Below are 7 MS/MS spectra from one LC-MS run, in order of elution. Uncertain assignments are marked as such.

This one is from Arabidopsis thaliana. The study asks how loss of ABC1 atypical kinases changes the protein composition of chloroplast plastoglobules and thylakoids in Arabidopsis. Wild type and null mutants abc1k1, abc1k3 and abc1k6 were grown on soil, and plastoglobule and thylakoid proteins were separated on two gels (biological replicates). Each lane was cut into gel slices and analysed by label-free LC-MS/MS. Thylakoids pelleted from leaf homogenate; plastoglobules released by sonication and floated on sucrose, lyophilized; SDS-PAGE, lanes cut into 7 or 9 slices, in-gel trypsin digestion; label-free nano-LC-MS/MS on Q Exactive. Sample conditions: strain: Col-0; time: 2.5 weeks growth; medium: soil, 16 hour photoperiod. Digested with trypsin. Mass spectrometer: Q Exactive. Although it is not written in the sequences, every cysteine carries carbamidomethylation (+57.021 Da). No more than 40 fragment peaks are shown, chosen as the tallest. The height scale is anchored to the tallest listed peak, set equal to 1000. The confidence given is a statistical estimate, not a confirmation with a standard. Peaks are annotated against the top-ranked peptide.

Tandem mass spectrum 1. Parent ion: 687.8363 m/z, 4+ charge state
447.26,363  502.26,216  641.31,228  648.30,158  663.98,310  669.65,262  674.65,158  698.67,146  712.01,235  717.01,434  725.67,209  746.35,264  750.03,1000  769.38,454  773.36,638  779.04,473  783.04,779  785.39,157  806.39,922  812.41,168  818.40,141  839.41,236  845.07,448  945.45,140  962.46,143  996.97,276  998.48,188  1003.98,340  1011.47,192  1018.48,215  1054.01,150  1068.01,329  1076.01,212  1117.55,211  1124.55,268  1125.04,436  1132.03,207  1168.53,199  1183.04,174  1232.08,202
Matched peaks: none
Sequence: no reliable match
Neutral mass: 2747.316 Da

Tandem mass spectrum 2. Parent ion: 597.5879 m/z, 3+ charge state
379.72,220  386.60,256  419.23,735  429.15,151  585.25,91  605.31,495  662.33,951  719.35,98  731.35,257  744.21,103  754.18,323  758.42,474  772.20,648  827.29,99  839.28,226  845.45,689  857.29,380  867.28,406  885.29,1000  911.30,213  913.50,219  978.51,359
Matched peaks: none
Sequence: not identified
Neutral mass: 1789.742 Da

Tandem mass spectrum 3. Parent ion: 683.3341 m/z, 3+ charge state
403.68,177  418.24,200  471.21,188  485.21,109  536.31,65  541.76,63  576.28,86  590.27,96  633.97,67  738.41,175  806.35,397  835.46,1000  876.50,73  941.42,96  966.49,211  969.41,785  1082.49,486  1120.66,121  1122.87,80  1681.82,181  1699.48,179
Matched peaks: y4 536.31, y6 +TT 738.41, y7 +P 835.46, y7^2+ 418.24, y8 +M 966.49, b5 590.27, b7 +TD 806.35, b7^2+ 403.68, b8 +Y 969.41, b8^2+ 485.21, b9 +I 1082.49, b9^2+ 541.76, a8 941.42
Sequence: SHDHITDYIMPTTFELK
P(correct): 0.90
Not ruled out: none close
Modified residues: none; Calculated mass: 2046.9721 Da; Share of listed intensity explained: 80%; Neutral mass: 2046.980 Da

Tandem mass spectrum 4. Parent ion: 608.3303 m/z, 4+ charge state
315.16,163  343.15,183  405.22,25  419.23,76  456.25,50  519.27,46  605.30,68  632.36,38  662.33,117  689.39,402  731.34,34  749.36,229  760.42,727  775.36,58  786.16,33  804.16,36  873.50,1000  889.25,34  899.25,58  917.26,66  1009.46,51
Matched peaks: none
Sequence: unidentified
Neutral mass: 2429.292 Da

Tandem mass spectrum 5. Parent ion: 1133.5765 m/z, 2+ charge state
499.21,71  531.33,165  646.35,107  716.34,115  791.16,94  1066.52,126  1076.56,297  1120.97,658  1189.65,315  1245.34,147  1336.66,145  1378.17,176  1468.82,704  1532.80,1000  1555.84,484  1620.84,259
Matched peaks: y5 531.33, y6 +D 646.35, y10 1076.56, y11 +L 1189.65, y12 +M(+15.99) 1336.66, y14 +PV 1532.80, y15-CH4SO 1555.84
Sequence: LLM(+15.99)DGTSPVM(+15.99)LSTLEDGTVVR
P(correct): 0.90
Not ruled out: none close
Modified residues: oxidation on M3 and oxidation on M10; Calculated mass: 2265.1232 Da; Share of listed intensity explained: 52%; Neutral mass: 2265.138 Da

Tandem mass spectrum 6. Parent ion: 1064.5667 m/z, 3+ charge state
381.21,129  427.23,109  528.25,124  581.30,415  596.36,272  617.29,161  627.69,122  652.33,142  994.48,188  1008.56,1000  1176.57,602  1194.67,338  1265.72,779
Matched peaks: y5 596.36, y11 1194.67, y12 +A 1265.72, y20^2+ 1008.56, b6 617.29, b11 1176.57, b5-H2O 528.25, PGPTID internal 581.30
Sequence: EGIVM(+15.99)AINGQFPGPTIDAVAGDTVIIHVVNK
P(correct): 0.60
Not ruled out: none close
Neutral mass: 3190.678 Da

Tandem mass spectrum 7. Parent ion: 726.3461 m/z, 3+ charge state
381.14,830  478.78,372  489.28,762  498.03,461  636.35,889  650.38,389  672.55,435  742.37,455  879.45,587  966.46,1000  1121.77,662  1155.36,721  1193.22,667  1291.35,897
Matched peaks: y4 489.28, y5 +F 636.35, y7 +NE 879.45, y8 +S 966.46, b4 381.14
Sequence: (-17.03)-QGDPLTGM(+15.99)LDALSNEFSVQR
P(correct): 0.90
Not ruled out: none close
Modified residues: cyclisation to pyroglutamate on the N-terminus and oxidation on M8; Calculated mass: 2176.0106 Da; Share of listed intensity explained: 45%; Neutral mass: 2176.016 Da